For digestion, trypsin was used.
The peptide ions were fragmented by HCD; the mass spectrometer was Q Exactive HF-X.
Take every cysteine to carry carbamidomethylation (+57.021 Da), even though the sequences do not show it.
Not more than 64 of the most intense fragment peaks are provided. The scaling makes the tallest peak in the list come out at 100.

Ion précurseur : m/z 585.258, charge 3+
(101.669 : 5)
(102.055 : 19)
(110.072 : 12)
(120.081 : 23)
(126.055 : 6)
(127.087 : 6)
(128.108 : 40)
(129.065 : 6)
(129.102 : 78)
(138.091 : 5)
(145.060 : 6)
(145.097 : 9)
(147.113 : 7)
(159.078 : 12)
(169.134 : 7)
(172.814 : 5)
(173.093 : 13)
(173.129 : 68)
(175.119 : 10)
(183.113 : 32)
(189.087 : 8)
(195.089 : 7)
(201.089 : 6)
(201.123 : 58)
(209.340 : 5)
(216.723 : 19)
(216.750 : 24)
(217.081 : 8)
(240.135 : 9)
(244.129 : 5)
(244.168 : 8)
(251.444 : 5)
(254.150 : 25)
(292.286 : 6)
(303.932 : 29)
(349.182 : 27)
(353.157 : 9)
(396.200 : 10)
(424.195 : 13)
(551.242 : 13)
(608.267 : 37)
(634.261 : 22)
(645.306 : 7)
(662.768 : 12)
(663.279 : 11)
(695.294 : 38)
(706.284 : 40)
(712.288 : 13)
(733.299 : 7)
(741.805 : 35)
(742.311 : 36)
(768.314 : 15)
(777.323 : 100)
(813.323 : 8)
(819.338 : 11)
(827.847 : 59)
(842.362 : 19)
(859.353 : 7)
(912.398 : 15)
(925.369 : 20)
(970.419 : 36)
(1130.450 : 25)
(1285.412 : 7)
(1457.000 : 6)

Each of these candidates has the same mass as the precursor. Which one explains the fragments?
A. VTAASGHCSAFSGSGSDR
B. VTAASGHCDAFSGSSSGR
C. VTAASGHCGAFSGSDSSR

Candidate C, VTAASGHCGAFSGSDSSR. Matched b and y ions stand at 10 for A, 10 for B and 16 for C.

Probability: 0.99
Interpreted peaks:
ion	m/z
y16++	777.323
a2	173.129
y17++	827.847
b2	201.123
y14++	706.284
y7	695.294
y6	608.267
y10	970.419
y15++ isotope	742.311
y15++	741.805
b2-H2O	183.113
y3	349.182
b3-H2O	254.150
y11	1130.450
Imm-F	120.081
y12++	634.261
y8	842.362
y16-H2O++	768.314
b10	912.398
y5	551.242
TA internal	173.093
AS internal	159.078
Imm-H	110.072
y13++	662.768
y17-NH3++	819.338
y1	175.119
TA-CO internal	145.097
ASGH internal	353.157
a3	244.168
y15-NH3++	733.299
GH internal	195.089
GA internal	129.065
SG internal	145.060
TAA internal	244.129